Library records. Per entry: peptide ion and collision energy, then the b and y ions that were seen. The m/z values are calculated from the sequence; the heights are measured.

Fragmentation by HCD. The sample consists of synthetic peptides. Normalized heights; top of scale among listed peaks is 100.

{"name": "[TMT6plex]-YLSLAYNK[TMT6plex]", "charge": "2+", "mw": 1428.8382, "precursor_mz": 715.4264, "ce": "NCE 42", "mz": [376.28,393.23,490.32,506.32,593.35,653.38,724.42,777.47,837.50,924.54,940.53,1037.62,1054.58], "ab": [36,100,32,44,60,26,22,28,8,12,4,6,2], "annotation": ["y1","b1","y2","b2","b3","y3","y4","b5","y5","y6","b6","y7","b7"]}

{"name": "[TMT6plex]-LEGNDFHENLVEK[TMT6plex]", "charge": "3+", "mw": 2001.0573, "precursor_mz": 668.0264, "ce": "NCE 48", "mz": [343.25,376.28,472.30,505.32,521.76,529.32,586.28,604.39,643.36,717.47,758.39,831.51,905.46,960.56], "ab": [26,32,22,26,5,9,2,15,16,3,100,3,20,1], "annotation": ["b1","y1","b2","y2","b7 2+","b3","b8 2+","y3","b4","y4","b5","y5","b6","y6"]}

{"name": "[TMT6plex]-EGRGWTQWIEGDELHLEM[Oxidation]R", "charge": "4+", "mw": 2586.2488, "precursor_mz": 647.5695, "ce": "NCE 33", "mz": [175.12,322.15,351.17,359.21,407.72,408.22,451.20,458.75,472.24,522.77,558.26,564.28,615.81,622.78,672.36,675.33,679.32,701.34,713.03,736.88,756.04,765.39,772.36,805.05,814.42,815.44,822.90,886.92,887.42,943.47,943.97,1115.52], "ab": [5,12,46,2,23,12,18,4,11,23,7,39,32,4,26,25,4,26,9,25,14,7,4,2,5,2,75,9,100,4,46,2], "annotation": ["y1","y2","y5 2+","b1","y6 2+","b5 2+","y3","b6 2+","y7 2+","b7 2+","y9 2+","y4","b8 2+","y10 2+","b9 2+","b15 3+","y11 2+","y5","b16 3+","b10 2+","b17 3+","b11 2+","y12 2+","b18 3+","y6","b5","b12 2+","y14 2+","b13 2+","y7","b14 2+","y9"]}

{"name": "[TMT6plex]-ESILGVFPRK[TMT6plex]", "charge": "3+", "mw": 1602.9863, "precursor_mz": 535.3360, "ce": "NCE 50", "mz": [315.22,359.21,376.28,388.75,446.24,466.80,523.34,559.33,623.40,629.43,672.41,729.43,776.50,828.50,875.57,932.59,975.57,1045.67,1072.62,1158.76,1245.79], "ab": [5,50,58,2,100,2,3,87,3,7,44,83,5,11,2,11,2,8,2,1,2], "annotation": ["y3 2+","b1","y1","y4 2+","b2","y6 2+","y7 2+","b3","y9 2+","y3","b4","b5","y4","b6","y5","y6","b7","y7","b8","y8","y9"]}

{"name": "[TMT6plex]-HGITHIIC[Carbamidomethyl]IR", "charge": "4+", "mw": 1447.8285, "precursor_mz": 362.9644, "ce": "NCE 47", "mz": [175.12,184.12,212.63,288.20,367.23,424.25,448.23,537.33,561.32,638.38,674.40], "ab": [57,49,9,13,44,100,35,50,26,15,10], "annotation": ["y1","b1 2+","b2 2+","y2","b1","b2","y3","b3","y4","b4","y5"]}

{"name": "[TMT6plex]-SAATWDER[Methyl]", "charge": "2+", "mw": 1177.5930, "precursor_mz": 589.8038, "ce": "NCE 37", "mz": [189.13,317.20,318.18,388.24,433.20,459.28,560.32,720.33,746.40,791.37,861.43,990.47], "ab": [27,9,100,9,1,11,13,1,2,2,24,2], "annotation": ["y1","b1","y2","b2","y3","b3","b4","y5","b5","y6","b6","b7"]}

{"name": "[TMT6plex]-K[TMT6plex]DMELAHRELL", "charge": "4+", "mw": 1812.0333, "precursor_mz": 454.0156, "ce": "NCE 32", "mz": [132.10,245.19,294.22,334.20,351.73,369.72,417.25,426.26,428.58,480.61,481.77,523.63,530.33,538.31,556.30,561.32,573.83,642.36,667.39,738.43,851.51], "ab": [9,1,3,15,33,5,29,7,1,9,100,29,15,37,2,11,16,2,25,13,3], "annotation": ["y1","y2","b1 2+","y5 2+","b2 2+","y6 2+","b3 2+","y7 2+","b7 3+","b8 3+","b4 2+","b9 3+","y4","b5 2+","y9 2+","b10 3+","b6 2+","b7 2+","y5","y6","y7"]}

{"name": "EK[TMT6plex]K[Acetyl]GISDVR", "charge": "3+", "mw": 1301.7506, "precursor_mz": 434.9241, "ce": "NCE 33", "mz": [175.12,274.19,329.21,357.72,389.21,408.73,476.25,487.31,587.36,589.33,646.35,714.43], "ab": [21,100,12,2,7,3,42,39,2,14,47,3], "annotation": ["y1","y2","b3 2+","b4 2+","y3","y7 2+","y4","b2","y8 2+","y5","y6","b4"]}

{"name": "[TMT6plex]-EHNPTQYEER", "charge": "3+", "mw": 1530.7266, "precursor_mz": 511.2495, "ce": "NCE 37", "mz": [175.12,248.64,304.16,305.66,354.19,359.21,433.20,461.72,496.27,596.27,610.31,724.33,825.37,922.43,1036.47], "ab": [26,30,33,93,7,55,12,12,100,49,67,70,40,45,4], "annotation": ["y1","b2 2+","y2","b3 2+","b4 2+","b1","y3","y7 2+","b2","y4","b3","y5","y6","y7","y8"]}

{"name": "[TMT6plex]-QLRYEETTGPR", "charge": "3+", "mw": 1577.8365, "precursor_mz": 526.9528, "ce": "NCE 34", "mz": [175.12,215.62,266.15,272.17,314.21,329.19,358.23,395.74,430.24,460.26,471.31,476.72,524.78,531.29,554.77,575.31,611.31,625.83,654.34,660.33,702.87,789.37,952.44], "ab": [28,1,1,9,59,24,28,5,27,51,20,3,56,61,4,19,10,32,100,44,19,15,18], "annotation": ["y1","y4 2+","y5 2+","y2","b3 2+","y3","b1","b4 2+","y4","b5 2+","b2","y8 2+","b6 2+","y5","y9 2+","b7 2+","y10 2+","b8 2+","b9 2+","y6","b10 2+","y7","y8"]}